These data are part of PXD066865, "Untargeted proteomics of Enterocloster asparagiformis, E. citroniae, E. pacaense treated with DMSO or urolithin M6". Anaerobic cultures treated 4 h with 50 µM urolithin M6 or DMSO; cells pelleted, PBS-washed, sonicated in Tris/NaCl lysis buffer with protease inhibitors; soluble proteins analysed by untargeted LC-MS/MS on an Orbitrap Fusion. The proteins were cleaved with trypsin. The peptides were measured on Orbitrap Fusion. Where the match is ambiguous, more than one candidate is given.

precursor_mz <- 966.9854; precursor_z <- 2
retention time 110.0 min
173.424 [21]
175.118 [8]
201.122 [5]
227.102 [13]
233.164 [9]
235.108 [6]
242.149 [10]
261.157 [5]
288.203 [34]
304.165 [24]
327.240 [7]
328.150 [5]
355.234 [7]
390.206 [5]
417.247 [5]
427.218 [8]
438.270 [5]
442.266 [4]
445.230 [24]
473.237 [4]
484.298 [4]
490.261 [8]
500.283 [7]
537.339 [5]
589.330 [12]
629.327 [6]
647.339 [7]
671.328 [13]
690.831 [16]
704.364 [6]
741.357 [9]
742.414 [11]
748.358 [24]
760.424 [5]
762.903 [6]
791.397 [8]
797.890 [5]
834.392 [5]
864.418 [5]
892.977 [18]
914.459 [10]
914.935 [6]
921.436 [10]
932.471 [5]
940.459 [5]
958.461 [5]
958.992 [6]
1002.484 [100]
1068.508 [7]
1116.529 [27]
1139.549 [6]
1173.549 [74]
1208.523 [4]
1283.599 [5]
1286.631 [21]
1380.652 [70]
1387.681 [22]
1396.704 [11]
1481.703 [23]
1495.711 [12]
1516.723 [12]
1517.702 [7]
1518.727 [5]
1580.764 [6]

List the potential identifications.
GVFIETLGNPNSDVSDIR (prob. 99%)

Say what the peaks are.
175.12 [y1] | 288.20 [y2] | 490.26 [y4] | 589.33 [y5] | 704.36 [y6] | 1002.48 [y9] | 1116.53 [y10] | 1173.55 [y11] | 1286.63 [y12] | 1387.68 [y13] | 1516.72 [y14] | 304.17 [b3] | 417.25 [b4] | 647.34 [b6] | 760.42 [b7] | 473.24 [y4-NH3] | 629.33 [b6-H2O] | 742.41 [b7-H2O] | 914.46 [b9-NH3] | 233.16 [int(FI-CO)] | 261.16 [int(FI)]